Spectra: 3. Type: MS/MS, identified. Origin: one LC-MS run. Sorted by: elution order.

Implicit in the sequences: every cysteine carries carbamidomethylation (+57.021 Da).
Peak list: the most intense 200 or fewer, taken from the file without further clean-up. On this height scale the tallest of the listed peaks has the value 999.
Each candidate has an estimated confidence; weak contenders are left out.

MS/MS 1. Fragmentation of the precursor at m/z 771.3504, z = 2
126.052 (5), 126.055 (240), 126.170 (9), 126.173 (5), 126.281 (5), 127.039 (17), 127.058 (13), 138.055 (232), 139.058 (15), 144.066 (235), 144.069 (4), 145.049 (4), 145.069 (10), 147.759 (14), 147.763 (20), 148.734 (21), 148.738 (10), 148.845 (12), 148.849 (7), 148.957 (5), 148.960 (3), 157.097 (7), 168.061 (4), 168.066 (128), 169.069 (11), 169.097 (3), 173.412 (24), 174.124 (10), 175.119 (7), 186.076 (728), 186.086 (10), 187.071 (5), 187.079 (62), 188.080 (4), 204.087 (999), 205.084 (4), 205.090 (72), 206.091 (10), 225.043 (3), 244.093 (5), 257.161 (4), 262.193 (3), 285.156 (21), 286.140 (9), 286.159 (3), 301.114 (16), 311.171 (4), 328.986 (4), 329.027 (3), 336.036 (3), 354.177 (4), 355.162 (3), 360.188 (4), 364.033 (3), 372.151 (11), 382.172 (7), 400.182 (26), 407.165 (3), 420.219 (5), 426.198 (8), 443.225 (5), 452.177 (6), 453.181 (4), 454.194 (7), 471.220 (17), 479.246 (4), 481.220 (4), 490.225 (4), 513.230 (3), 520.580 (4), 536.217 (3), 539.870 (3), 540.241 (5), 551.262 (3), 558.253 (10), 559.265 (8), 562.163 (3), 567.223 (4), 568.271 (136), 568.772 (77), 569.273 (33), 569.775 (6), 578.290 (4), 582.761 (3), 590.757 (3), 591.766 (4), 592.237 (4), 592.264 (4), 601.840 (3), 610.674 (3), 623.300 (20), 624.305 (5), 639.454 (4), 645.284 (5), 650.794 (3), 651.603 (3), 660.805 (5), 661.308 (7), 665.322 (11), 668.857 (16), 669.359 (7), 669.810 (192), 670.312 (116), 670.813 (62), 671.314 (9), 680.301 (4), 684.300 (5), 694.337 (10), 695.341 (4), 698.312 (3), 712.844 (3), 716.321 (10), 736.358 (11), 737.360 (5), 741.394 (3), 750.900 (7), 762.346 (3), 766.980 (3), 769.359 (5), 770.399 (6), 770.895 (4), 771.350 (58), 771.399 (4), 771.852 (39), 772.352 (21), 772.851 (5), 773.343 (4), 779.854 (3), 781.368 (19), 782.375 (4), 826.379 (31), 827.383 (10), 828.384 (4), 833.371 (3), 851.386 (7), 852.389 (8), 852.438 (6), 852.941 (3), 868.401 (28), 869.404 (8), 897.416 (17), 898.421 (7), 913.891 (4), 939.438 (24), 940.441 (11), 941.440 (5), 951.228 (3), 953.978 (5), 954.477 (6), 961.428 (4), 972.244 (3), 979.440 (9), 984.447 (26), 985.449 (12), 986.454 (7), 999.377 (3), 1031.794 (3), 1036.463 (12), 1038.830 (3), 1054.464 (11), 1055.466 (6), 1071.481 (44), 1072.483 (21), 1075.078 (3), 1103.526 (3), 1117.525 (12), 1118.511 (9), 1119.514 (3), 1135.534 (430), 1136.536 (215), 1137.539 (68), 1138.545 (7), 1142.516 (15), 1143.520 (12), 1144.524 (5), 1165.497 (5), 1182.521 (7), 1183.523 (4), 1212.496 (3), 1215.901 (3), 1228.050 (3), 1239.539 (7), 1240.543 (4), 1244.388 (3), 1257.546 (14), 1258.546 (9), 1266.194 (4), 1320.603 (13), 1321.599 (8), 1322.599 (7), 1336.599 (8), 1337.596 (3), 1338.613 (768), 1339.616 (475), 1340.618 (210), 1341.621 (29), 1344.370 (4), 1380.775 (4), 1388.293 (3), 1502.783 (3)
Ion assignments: 138.055 [HexNAc fragment oxonium] | 139.058 [HexNAc fragment oxonium iso1] | 144.066 [HexNAc fragment oxonium] | 145.069 [HexNAc fragment oxonium iso1] | 168.066 [HexNAc-2H2O oxonium] | 169.069 [HexNAc-2H2O oxonium iso1] | 186.076 [HexNAc-H2O oxonium] | 186.086 [GQ internal] | 187.071 [DA internal] | 187.079 [HexNAc-H2O oxonium iso1] | 204.087 [HexNAc oxonium] | 205.090 [HexNAc oxonium iso1] | 206.091 [HexNAc oxonium iso2] | 244.093 [QD internal] | 285.156 [b3] | 286.159 [b3 iso1] | 301.114 [GQD internal] | 372.151 [GQDA internal] | 400.182 [b4] | 443.225 [a5] | 471.220 [b5] | 558.253 [b6] | 568.271 [Y0^2] | 568.772 [Y0^2 iso1] | 569.273 [Y0^2 iso2] | 569.775 [Y0^2 iso3] | 665.322 [y7] | 669.810 [Y1^2] | 670.312 [Y1^2 iso1] | 670.813 [Y1^2 iso2] | 671.314 [Y1^2 iso3] | 716.321 [b8] | 736.358 [y8] | 737.360 [y8 iso1] | 771.350 [p^2] | 771.852 [p^2 iso1] | 772.352 [p^2 iso2] | 772.851 [p^2 iso3] | 1036.463 [y11] | 1135.534 [Y0] | 1136.536 [Y0 iso1] | 1137.539 [Y0 iso2] | 1138.545 [Y0 iso3] | 1338.613 [Y1] | 1339.616 [Y1 iso1] | 1340.618 [Y1 iso2] | 1341.621 [Y1 iso3]
Rank 1: VGQDASSAGSTR, carrying O-linked sugar of composition HexNAc2 (+406.159 Da) at an undetermined site, very likely, 90%

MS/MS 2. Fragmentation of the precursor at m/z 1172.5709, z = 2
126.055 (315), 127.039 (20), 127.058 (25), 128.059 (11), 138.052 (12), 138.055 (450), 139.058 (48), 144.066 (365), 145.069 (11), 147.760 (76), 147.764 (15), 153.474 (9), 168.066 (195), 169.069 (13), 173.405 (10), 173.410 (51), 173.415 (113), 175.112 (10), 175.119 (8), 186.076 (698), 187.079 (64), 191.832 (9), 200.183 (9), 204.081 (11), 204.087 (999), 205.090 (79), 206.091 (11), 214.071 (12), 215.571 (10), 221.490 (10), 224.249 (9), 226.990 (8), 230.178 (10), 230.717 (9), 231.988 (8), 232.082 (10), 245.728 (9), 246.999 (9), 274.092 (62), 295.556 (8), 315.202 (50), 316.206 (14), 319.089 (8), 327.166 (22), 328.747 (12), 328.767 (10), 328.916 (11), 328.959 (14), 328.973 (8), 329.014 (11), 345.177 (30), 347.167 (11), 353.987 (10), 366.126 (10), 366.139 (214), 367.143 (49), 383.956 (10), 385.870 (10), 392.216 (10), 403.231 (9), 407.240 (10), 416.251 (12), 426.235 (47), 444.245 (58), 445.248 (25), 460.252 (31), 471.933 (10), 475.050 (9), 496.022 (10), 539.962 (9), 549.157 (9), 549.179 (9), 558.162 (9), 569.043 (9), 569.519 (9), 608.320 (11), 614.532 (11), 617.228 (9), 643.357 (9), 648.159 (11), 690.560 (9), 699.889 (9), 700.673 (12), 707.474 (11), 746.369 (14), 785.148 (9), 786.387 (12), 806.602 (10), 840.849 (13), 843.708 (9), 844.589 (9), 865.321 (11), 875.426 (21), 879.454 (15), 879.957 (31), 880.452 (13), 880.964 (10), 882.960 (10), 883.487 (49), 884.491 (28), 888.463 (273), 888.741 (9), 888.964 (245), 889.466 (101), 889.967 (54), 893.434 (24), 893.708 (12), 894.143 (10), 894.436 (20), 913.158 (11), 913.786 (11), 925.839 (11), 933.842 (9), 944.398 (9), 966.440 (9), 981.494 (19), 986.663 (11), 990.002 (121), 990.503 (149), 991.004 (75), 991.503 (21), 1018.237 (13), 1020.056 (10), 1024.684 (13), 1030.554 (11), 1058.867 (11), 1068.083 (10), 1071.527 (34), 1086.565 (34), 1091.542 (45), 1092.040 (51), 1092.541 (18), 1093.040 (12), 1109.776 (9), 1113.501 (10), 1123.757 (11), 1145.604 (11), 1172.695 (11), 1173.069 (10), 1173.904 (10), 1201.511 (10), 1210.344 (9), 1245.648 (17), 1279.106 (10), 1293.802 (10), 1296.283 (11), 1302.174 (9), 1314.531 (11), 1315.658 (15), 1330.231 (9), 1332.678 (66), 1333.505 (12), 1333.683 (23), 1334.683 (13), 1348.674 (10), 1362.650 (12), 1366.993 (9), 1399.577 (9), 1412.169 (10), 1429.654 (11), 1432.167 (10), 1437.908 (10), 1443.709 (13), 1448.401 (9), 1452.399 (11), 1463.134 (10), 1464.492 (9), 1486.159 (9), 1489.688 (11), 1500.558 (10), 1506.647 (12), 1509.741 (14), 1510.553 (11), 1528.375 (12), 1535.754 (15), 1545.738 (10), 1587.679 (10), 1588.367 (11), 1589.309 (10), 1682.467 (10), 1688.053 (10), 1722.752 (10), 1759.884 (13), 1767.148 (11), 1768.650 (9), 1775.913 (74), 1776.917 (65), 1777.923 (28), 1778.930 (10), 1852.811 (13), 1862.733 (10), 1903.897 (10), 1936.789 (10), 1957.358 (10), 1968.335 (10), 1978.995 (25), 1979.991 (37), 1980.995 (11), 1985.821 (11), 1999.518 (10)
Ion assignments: 138.055 [HexNAc fragment oxonium] | 139.058 [HexNAc fragment oxonium iso1] | 144.066 [HexNAc fragment oxonium] | 145.069 [HexNAc fragment oxonium iso1] | 168.066 [HexNAc-2H2O oxonium] | 169.069 [HexNAc-2H2O oxonium iso1] | 186.076 [HexNAc-H2O oxonium] | 187.079 [HexNAc-H2O oxonium iso1] | 204.087 [HexNAc oxonium] | 205.090 [HexNAc oxonium iso1] | 315.202 [y3] | 316.206 [y3 iso1] | 327.166 [b4-18] | 345.177 [b4] | 366.139 [HexHexNAc oxonium] | 367.143 [HexHexNAc oxonium iso1] | 416.251 [a5] | 426.235 [b5-18] | 444.245 [b5] | 445.248 [b5 iso1] | 746.369 [b8] | 875.426 [b9-18] | 883.487 [y8] | 884.491 [y8 iso1] | 888.463 [Y0^2] | 888.964 [Y0^2 iso1] | 889.466 [Y0^2 iso2] | 889.967 [Y0^2 iso3] | 893.434 [b9] | 894.436 [b9 iso1] | 990.002 [Y1^2] | 990.503 [Y1^2 iso1] | 991.004 [Y1^2 iso2] | 991.503 [Y1^2 iso3] | 1030.554 [y9] | 1245.648 [y11] | 1315.658 [b13-17] | 1332.678 [b13] | 1333.683 [b13 iso1] | 1334.683 [b13 iso2] | 1443.709 [b14-18] | 1775.913 [Y0] | 1776.917 [Y0 iso1] | 1777.923 [Y0 iso2] | 1778.930 [Y0 iso3] | 1978.995 [Y1] | 1979.991 [Y1 iso1] | 1980.995 [Y1 iso2]
Rank 1: VSGTVSTNFPQTIEPAK, carrying O-linked sugar of composition HexNAc2Hex1 (+568.212 Da) at an undetermined site, very likely, 90%

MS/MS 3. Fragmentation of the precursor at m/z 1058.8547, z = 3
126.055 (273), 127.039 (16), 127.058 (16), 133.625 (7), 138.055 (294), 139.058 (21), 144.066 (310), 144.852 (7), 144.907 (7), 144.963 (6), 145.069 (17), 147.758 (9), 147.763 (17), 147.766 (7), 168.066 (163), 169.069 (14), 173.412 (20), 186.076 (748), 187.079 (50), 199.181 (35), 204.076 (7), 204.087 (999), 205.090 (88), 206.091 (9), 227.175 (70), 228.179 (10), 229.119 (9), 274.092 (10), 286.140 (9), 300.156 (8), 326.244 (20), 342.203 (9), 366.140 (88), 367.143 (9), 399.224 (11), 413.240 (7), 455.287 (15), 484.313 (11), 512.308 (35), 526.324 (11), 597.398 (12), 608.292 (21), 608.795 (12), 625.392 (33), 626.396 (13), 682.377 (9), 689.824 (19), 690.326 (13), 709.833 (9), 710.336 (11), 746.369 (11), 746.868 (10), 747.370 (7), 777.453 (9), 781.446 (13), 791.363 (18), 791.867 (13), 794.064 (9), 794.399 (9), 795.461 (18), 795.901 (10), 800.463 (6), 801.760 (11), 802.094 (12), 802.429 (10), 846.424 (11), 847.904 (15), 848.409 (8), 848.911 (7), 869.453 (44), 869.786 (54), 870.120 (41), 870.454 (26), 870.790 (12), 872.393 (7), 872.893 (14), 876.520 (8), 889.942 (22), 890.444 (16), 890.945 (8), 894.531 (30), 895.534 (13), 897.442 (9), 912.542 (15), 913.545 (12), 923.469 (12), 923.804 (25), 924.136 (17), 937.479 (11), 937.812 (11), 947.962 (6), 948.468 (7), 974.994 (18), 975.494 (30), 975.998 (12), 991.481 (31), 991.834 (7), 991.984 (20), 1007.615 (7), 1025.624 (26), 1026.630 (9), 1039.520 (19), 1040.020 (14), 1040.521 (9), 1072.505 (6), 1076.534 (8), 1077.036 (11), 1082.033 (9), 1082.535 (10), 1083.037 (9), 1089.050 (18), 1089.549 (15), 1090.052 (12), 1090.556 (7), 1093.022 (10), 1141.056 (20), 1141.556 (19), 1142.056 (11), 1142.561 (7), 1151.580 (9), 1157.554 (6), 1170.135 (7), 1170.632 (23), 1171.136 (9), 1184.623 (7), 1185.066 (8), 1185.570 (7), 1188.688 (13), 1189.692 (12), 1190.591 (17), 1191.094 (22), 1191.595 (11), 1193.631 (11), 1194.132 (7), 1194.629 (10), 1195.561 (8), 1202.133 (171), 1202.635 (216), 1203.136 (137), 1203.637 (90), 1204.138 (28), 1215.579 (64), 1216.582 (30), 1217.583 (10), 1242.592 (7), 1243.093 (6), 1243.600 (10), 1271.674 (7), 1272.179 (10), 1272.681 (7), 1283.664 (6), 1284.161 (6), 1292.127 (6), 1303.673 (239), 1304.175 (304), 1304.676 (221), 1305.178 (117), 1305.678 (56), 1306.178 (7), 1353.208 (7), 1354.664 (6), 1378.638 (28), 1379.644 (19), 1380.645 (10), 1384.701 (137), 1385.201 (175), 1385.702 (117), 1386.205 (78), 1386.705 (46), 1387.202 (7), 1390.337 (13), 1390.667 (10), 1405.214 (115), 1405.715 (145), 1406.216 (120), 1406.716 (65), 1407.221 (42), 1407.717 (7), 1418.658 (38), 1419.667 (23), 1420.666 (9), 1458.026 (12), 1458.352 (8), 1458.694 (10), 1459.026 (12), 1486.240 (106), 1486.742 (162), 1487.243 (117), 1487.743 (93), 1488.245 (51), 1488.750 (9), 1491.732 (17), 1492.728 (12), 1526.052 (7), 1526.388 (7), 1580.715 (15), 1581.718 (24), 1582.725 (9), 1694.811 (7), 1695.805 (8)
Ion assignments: 138.055 [HexNAc fragment oxonium] | 139.058 [HexNAc fragment oxonium iso1] | 144.066 [HexNAc fragment oxonium] | 168.066 [HexNAc-2H2O oxonium] | 169.069 [HexNAc-2H2O oxonium iso1] | 186.076 [HexNAc-H2O oxonium] | 187.079 [HexNAc-H2O oxonium iso1] | 199.181 [a2] | 204.087 [HexNAc oxonium] | 205.090 [HexNAc oxonium iso1] | 206.091 [HexNAc oxonium iso2] | 227.175 [b2] | 228.179 [b2 iso1] | 229.119 [VE internal] | 286.140 [VEG internal] | 300.156 [EGI internal] | 326.244 [b3] | 342.203 [LVE internal] | 366.140 [HexHexNAc oxonium] | 367.143 [HexHexNAc oxonium iso1] | 399.224 [LVEG internal] | 455.287 [b4] | 484.313 [a5] | 512.308 [b5] | 597.398 [a6] | 608.292 [y10^2] | 608.795 [y10^2 iso1] | 625.392 [b6] | 626.396 [b6 iso1] | 689.824 [y11^2] | 690.326 [y11^2 iso1] | 746.369 [y12^2] | 746.868 [y12^2 iso1] | 747.370 [y12^2 iso2] | 795.461 [b8-18] | 795.901 [y13^2] | 801.760 [Y0^3] | 802.094 [Y0^3 iso1] | 802.429 [Y0^3 iso2] | 846.424 [y14^2] | 869.453 [Y1^3] | 869.786 [Y1^3 iso1] | 870.120 [Y1^3 iso2] | 870.454 [Y1^3 iso3] | 889.942 [y15^2] | 890.444 [y15^2 iso1] | 890.945 [y15^2 iso2] | 894.531 [b9-18] | 895.534 [b9-18 iso1] | 912.542 [b9] | 913.545 [b9 iso1] | 937.479 [y16-18^2] | 974.994 [y17^2] | 975.494 [y17^2 iso1] | 975.998 [y17^2 iso2] | 1025.624 [b10] | 1026.630 [b10 iso1] | 1039.520 [y18^2] | 1040.020 [y18^2 iso1] | 1040.521 [y18^2 iso2] | 1089.050 [y19^2] | 1089.549 [y19^2 iso1] | 1090.052 [y19^2 iso2] | 1090.556 [y19^2 iso3] | 1151.580 [y10-64] | 1188.688 [b11] | 1189.692 [b11 iso1] | 1202.133 [Y0^2] | 1202.635 [Y0^2 iso1] | 1203.136 [Y0^2 iso2] | 1203.637 [Y0^2 iso3] | 1215.579 [y10] | 1216.582 [y10 iso1] | 1217.583 [y10 iso2] | 1303.673 [Y1^2] | 1304.175 [Y1^2 iso1] | 1304.676 [Y1^2 iso2] | 1305.178 [Y1^2 iso3] | 1378.638 [y11] | 1379.644 [y11 iso1] | 1380.645 [y11 iso2] | 1491.732 [y12] | 1492.728 [y12 iso1]
Rank 1: ILVEGISTVIYPSLQTEM[+15.9949]THR plus O-linked sugar of composition HexNAc3Hex1 (+771.291 Da), site not determined, very likely, 90%

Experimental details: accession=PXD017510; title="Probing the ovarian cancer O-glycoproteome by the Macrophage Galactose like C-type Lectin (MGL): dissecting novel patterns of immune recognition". This one is from Homo sapiens. Cell lysate or neuraminidase-treated conditioned medium digested with trypsin, C18 cleanup, neuraminidase, VVA lectin weak affinity chromatography enrichment of Tn glycopeptides, StageTip desalting; nanoLC Orbitrap Fusion with top-5 HCD and ETD fragmentation. Sample conditions: strain: OVCAR-3; material: secretome (conditioned culture medium); genotype: COSMC knockout (SimpleCell); medium: RPMI 1640 with 10% fetal calf serum; health: ovarian cancer; extract: VVA lectin weak affinity chromatography Tn-glycopeptide enrichment. Proteins were proteolysed with trypsin. Fragment spectra were generated by HCD and measured on Orbitrap Fusion.